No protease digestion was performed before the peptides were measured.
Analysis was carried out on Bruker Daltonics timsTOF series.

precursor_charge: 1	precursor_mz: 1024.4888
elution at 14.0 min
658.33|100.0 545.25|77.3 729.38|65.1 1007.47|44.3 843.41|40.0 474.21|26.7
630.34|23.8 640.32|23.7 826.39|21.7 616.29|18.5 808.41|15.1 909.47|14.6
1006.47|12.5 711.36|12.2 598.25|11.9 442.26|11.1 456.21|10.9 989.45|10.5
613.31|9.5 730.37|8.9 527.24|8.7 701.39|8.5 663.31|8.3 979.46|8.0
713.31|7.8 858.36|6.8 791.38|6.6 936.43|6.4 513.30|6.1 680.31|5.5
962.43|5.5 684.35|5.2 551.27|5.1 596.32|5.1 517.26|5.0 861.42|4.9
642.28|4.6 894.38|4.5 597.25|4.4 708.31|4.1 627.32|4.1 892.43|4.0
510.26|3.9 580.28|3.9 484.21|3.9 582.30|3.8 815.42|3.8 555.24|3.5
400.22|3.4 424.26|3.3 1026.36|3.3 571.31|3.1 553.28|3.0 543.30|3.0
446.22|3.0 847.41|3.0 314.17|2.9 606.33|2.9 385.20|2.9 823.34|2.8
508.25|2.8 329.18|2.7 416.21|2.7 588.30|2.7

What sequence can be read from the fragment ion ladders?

For precursor m/z 1024.4888 and charge 1+: neutral mass 1023.482 Da.

y ladder as read from the C-terminus, with water plus a proton (19.018) as the base:
y 551.27: +532.25 = a gap, not read here
y 680.31: +129.04 = E
y 808.41: +128.10 = K
y 909.47: +101.06 = T
Last y ion to whole peptide (MH+): 115.02 = D

From the N-terminus, the b series, with one proton (1.007) as its origin:
b 474.21: +473.20 = a gap, not read here
b 545.25: +71.04 = A
b 658.33: +113.08 = L/I
b 729.38: +71.05 = A
b 843.41: +114.03 = N
The whole peptide (MH+ - H2O) lies 163.07 above the last b ion, matching Y

matched_peptide = DTKEAIANY; calculated_mass = 1023.487 Da. Telling L from I takes more than these masses.

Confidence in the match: 0.99
What each peak is: y5 = 551.27, y6 = 680.31, y7 = 808.41, y8 = 909.47, b4 = 474.21, b5 = 545.25, b6 = 658.33, b7 = 729.38, b8 = 843.41, y6-NH3 = 663.31, y7-NH3 = 791.38, y8-NH3 = 892.43, b4-H2O = 456.21, b5-H2O = 527.24, b6-H2O = 640.32, b7-H2O = 711.36, b8-NH3 = 826.39, a4 = 446.22, a5 = 517.26, a6 = 630.34, a8 = 815.42, p-H2O = 1006.47, p-NH3 = 1007.47, int(EAI) = 314.17, int(KEA) = 329.18, int(EAIA) = 385.20, int(KEAI) = 442.26, b7 M+1 = 730.37